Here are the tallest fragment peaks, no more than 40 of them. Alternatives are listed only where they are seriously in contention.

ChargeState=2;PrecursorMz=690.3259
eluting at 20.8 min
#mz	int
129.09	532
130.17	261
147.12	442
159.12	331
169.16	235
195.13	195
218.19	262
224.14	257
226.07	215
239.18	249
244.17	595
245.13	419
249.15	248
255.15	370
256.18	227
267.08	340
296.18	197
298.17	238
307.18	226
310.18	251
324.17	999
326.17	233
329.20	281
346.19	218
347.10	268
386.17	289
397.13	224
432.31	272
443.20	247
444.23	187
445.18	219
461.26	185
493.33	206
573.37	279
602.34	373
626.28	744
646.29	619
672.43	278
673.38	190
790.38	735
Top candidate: WHHEPAEFQAK
Match probability: 0.99
PTMs: none; Calculated mass: 1378.6418 Da; Precursor error: -3.3 ppm; Intensity explained: 35%; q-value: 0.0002; From protein: Beta-hexosaminidase subunit beta (HEXB, P07686); Position in protein: 111-121; Organism: Homo sapiens; Measured neutral mass: 1378.637 Da
Peak annotations:
mz,ion
147.12,y1
218.19,y2
346.19,y3
493.33,y4
347.10,y6++
790.38,y7
324.17,b2
461.26,b3
129.09,y1-H2O
329.20,y3-NH3
443.20,b3-H2O
296.18,a2

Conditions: The sample analysed here came from Homo sapiens. Sample details: run type: fraction series; strain: HCCLM3; material: cultured cells; health: hepatocellular carcinoma; medium: DMEM with 10% fetal bovine serum; extract: whole-cell lysate tryptic peptides, high-pH reversed-phase fractionated; fraction: 3. Cleaved with trypsin. The measurements used Q Exactive HF as the mass spectrometer and HCD for fragmentation. Fragment tolerance: 0.5 m/z.